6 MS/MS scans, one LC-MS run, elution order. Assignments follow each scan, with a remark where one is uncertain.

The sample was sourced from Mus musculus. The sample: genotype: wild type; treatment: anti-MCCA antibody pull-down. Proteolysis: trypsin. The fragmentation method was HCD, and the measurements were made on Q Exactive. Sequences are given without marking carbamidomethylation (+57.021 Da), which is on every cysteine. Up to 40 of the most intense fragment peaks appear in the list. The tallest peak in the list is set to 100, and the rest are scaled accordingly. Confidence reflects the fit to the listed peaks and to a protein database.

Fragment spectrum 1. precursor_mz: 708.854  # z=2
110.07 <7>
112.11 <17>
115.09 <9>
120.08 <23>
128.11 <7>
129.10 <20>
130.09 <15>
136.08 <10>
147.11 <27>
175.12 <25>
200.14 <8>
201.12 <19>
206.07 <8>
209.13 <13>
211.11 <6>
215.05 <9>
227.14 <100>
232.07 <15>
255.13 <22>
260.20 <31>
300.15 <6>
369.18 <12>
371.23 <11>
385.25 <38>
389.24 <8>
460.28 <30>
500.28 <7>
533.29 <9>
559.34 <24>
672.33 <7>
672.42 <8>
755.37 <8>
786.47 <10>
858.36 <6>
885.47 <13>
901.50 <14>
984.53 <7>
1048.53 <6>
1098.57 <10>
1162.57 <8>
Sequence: [Delta:H(2)C(2)]-VEM[Oxidation]NENVLGELK
Est. probability: 0.70
Could also be: [Delta:H(2)C(2)]-VENM[Oxidation]ENVLGELK (prob. 0.15)
Fragment matches (top candidate): [(129.10, "y1-H2O"), (130.09, "y1-NH3"), (147.11, "y1"), (227.14, "a2"), (255.13, "b2"), (260.20, "y2"), (300.15, "int(LGE)"), (371.23, "y3-H2O"), (389.24, "y3"), (559.34, "y5"), (858.36, "b7"), (901.50, "y8"), (1098.57, "y10-CH4SO"), (1162.57, "y10")]

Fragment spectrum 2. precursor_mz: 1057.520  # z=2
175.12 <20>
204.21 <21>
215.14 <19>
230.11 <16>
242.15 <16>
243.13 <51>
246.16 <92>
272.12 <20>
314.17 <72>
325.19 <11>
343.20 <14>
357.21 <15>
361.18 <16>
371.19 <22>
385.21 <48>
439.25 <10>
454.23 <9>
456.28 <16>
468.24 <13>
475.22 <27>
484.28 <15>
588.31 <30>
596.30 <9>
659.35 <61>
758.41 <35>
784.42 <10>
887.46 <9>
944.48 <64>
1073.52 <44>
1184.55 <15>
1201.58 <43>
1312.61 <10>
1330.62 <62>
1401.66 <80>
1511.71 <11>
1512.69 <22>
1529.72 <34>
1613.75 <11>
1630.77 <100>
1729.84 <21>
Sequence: LEAAVTQAEQQ[Deamidated]GEVALNDAR
Est. probability: 0.99
Share of listed intensity explained: 94% | Backbone bonds with an ion: 18 of 19
Fragment matches: [(175.12, "y1"), (215.14, "a2"), (230.11, "int(TQ)"), (242.15, "int(AAV)"), (243.13, "b2"), (246.16, "y2"), (272.12, "int(EAA)"), (314.17, "b3"), (343.20, "int(AAVT)"), (357.21, "a4"), (361.18, "y3"), (371.19, "int(EAAV)"), (385.21, "b4"), (456.28, "a5"), (475.22, "y4"), (484.28, "b5"), (588.31, "y5"), (659.35, "y6"), (758.41, "y7"), (784.42, "b8"), (887.46, "y8"), (944.48, "y9"), (1073.52, "y10"), (1184.55, "y11-NH3"), (1201.58, "y11"), (1312.61, "y12-H2O"), (1330.62, "y12"), (1401.66, "y13"), (1511.71, "y14-H2O"), (1512.69, "y14-NH3"), (1529.72, "y14"), (1613.75, "y15-NH3"), (1630.77, "y15"), (1729.84, "y16")]

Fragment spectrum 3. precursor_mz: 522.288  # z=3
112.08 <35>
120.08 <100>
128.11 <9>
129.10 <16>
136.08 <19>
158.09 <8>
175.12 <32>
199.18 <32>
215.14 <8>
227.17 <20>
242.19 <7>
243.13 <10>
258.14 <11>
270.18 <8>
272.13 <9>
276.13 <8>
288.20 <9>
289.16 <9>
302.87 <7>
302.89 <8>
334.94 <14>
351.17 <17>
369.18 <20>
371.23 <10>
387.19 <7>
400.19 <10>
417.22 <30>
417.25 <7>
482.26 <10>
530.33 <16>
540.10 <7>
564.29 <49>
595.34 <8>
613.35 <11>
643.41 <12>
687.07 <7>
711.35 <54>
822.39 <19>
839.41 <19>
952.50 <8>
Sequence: LLETK[Formyl]LQFFQNR
Est. probability: 0.90
Share of listed intensity explained: 72% | Backbone bonds with an ion: 8 of 11
Fragment matches: [(120.08, "immonium F"), (158.09, "y1-NH3"), (175.12, "y1"), (199.18, "a2"), (215.14, "int(LE-CO)"), (227.17, "b2"), (242.19, "int(K[Formyl]L-CO)"), (243.13, "int(LE)"), (258.14, "int(TK[Formyl])"), (270.18, "int(K[Formyl]L)"), (272.13, "y2-NH3"), (276.13, "int(QF)"), (289.16, "y2"), (369.18, "int(ETK[Formyl]-H2O)"), (371.23, "int(TK[Formyl]L)"), (387.19, "int(ETK[Formyl])"), (400.19, "y3-NH3"), (417.22, "y3"), (564.29, "y4"), (595.34, "b5-H2O"), (613.35, "b5"), (711.35, "y5"), (822.39, "y6-NH3"), (839.41, "y6"), (952.50, "y7")]

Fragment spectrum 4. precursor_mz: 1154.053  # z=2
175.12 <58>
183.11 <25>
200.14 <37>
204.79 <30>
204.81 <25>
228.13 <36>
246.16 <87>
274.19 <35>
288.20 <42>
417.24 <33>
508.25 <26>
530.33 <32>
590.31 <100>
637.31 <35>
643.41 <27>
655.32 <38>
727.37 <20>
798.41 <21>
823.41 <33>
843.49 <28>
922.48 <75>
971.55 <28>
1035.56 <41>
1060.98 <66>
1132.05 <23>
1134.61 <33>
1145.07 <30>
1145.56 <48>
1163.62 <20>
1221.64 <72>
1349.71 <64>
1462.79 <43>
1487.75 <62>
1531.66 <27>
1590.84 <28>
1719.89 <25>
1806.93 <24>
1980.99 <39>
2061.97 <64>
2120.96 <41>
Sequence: SLSGGASYVDFLCHMHKEIR
Est. probability: 0.30
Could also be: TKLEAAVAEAEQQGEAALNDAR and a sodium ion in place of a proton (+21.982 Da), position not fixed by the fragments (prob. 0.10)
Fragment matches (top candidate): [(175.12, "y1"), (183.11, "b2-H2O"), (288.20, "y2"), (417.24, "y3"), (1145.56, "precursor-NH3++")]

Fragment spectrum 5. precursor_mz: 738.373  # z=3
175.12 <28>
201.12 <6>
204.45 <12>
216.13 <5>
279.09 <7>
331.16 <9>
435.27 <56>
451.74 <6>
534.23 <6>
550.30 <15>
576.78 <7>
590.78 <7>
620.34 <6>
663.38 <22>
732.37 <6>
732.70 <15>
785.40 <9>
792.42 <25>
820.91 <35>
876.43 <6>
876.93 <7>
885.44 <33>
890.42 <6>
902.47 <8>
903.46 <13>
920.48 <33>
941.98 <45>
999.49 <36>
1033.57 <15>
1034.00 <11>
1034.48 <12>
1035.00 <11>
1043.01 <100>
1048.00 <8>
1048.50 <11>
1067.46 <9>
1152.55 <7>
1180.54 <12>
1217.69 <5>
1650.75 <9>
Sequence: KSDLEANSEALIQEIDFLR with a sodium ion in place of a proton (+21.982 Da) (unlocalised)
Est. probability: 0.90
Fragment matches: [(175.12, "y1"), (216.13, "b2"), (331.16, "b3"), (435.27, "y3"), (451.74, "y7-H2O++"), (534.23, "b10++"), (550.30, "y4"), (590.78, "b11++"), (663.38, "y5"), (732.37, "precursor-H2O+++"), (732.70, "precursor-NH3+++"), (785.40, "y13++"), (792.42, "y6"), (820.91, "y14++"), (876.43, "y15-H2O++"), (876.93, "y15-NH3++"), (885.44, "y15++"), (902.47, "y7-H2O"), (903.46, "y7-NH3"), (920.48, "y7"), (941.98, "y16++"), (999.49, "y17++"), (1033.57, "y8"), (1034.00, "y18-H2O++"), (1043.01, "y18++"), (1067.46, "b10"), (1152.55, "a11"), (1180.54, "b11"), (1217.69, "y10")]

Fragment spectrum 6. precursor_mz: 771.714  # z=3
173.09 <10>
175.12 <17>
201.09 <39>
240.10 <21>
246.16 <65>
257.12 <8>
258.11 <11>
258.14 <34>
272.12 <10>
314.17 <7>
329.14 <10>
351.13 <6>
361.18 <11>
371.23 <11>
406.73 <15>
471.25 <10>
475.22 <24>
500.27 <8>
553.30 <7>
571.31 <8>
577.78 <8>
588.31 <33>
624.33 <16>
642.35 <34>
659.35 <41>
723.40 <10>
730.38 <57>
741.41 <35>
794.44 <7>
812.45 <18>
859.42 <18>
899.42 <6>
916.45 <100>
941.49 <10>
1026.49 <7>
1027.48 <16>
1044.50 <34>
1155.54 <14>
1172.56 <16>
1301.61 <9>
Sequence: [Formyl]-TKLEAAVAEAEQQGEAALNDAR
Est. probability: 0.75
Could also be: TK[Formyl]LEAAVAEAEQQGEAALNDAR (prob. 0.10)
Fragment matches (top candidate): [(173.09, "int(EA-CO)"), (175.12, "y1"), (201.09, "int(EA)"), (240.10, "int(EQ-H2O)"), (246.16, "y2"), (257.12, "int(QQ)"), (258.11, "int(EQ)"), (258.14, "b2"), (272.12, "int(EAA)"), (314.17, "int(LEA)"), (329.14, "int(AEQ)"), (361.18, "y3"), (371.23, "b3"), (406.73, "b8++"), (471.25, "b9++"), (475.22, "y4"), (500.27, "b4"), (553.30, "b5-H2O"), (577.78, "y11-H2O++"), (588.31, "y5"), (624.33, "b6-H2O"), (642.35, "b6"), (659.35, "y6"), (723.40, "b7-H2O"), (730.38, "y7"), (741.41, "b7"), (794.44, "b8-H2O"), (812.45, "b8"), (859.42, "y8"), (899.42, "y9-NH3"), (916.45, "y9"), (941.49, "b9"), (1026.49, "y10-H2O"), (1027.48, "y10-NH3"), (1044.50, "y10"), (1155.54, "y11-NH3"), (1172.56, "y11"), (1301.61, "y12")]